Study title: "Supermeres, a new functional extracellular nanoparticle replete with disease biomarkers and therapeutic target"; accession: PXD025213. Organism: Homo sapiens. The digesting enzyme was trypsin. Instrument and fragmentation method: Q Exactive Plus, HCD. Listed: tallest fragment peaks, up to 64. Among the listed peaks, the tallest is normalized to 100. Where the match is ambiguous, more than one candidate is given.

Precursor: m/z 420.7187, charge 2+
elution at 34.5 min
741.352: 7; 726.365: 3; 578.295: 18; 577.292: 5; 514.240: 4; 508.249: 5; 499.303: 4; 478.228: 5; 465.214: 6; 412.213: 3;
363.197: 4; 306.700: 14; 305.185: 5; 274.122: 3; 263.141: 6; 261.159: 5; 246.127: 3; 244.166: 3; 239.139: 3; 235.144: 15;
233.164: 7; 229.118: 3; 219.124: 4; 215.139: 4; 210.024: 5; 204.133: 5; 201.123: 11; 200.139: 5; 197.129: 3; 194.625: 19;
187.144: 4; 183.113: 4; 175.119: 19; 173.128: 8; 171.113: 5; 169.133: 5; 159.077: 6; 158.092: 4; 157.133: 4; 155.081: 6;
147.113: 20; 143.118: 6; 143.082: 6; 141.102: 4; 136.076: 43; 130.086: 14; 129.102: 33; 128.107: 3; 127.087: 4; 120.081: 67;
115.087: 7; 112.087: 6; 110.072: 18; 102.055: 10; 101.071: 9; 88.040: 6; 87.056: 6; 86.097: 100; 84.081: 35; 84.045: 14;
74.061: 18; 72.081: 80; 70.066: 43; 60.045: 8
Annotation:
ion	m/z
immonium V	72.081
immonium T	74.061
immonium K-NH3	84.081
immonium L/I	86.097
y1-H2O	129.102
y1-NH3	130.086
immonium Y	136.076
y1	147.113
y2	204.133
a2	235.144
b2	263.141
y3	305.185
y4	465.214
y5	578.295
y6	741.352
Possible sequences: {"VYLC(cam)TGK": "99%"}
Modified residues: carbamidomethylation on C4; Elemental formula: C37H61N9O11S; Cleavages seen: 6 of 6; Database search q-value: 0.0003; Protein: Extracellular matrix organizing protein FRAS1 (FRAS1, Q86XX4); Position in protein: 3720-3726; Protein's organism: Homo sapiens; Stretches of unproven order: none